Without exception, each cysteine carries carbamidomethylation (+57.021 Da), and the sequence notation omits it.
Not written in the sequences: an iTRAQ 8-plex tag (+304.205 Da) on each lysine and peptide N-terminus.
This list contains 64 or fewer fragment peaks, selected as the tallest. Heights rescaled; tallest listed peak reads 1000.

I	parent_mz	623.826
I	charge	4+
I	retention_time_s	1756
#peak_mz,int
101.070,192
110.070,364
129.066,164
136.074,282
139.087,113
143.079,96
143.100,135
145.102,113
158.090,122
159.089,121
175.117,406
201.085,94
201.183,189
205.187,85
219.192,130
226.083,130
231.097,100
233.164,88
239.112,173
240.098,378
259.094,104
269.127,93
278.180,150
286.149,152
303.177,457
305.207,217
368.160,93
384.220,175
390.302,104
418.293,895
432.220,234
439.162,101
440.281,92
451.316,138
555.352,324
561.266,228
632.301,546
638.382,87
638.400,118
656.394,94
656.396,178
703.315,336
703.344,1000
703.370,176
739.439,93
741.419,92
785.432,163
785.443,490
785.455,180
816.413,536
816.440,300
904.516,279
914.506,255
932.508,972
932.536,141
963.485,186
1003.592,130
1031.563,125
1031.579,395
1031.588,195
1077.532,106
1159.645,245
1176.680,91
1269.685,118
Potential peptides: {"IHTEFVQQQNFLAAEEQR": "confident"}
Molecular formula: C103[13C]7H170N31[15N]O34 | Explained intensity: 65% | Backbone bonds with an ion: 16 of 17 | From protein: RING-type E3 ubiquitin transferase (TRIM21, A0ABI7ZPY1) | Protein positions: 205-222 | Protein's organism: Felis catus | Neutral mass: 2491.275 Da | Residues the ladder does not order: none
Fragment matches: y6 (703.344), b5 (932.508), b1 (418.293), y5 (632.301), y7 (816.413), b4 (785.443), y2 (303.177), y1 (175.117), b6 (1031.579), H immonium (110.070), b2 (555.352), a5 (904.516), b5-H2O (914.506), b7 (1159.645), y3 (432.220), y4 (561.266), Q immonium (101.070), y8 (963.485), b3 (656.396), b4-H2O^2+ (384.220), internal HT (239.112), y2-NH3 (286.149), b2^2+ (278.180), y1-NH3 (158.090), b3-H2O (638.400), b8-H2O (1269.685), y9 (1077.532), a1 (390.302), internal TE (231.097), internal AE (201.085)

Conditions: Source organism: Felis catus. Sample conditions: time: 7 days post-infection. Protein cleavage by trypsin. Instrument = TripleTOF 5600.